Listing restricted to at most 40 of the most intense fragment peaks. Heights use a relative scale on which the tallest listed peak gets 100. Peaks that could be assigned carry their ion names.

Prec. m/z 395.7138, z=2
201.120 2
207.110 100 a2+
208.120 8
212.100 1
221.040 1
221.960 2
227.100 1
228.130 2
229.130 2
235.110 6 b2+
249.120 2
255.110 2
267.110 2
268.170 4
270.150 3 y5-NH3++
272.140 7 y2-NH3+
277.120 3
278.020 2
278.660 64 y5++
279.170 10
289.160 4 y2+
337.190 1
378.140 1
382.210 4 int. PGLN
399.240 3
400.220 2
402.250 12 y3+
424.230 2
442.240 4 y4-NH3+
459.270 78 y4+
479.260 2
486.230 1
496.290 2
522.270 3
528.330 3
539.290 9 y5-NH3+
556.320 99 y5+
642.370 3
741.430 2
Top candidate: SFPGLNR
Estimated confidence: 95%
Not ruled out: nothing close
Mods: none
Precursor error: -0.4 ppm
Share of listed intensity explained: 85%
Backbone bonds with an ion: 4 of 6
Order taken from the database: S1-F2, N6-R7

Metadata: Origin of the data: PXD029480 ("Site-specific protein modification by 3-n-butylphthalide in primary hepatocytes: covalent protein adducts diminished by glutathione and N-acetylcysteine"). The specimen is from Rattus norvegicus. Peptides were generated by digestion with trypsin. Acquisition was done on Q Exactive HF-X.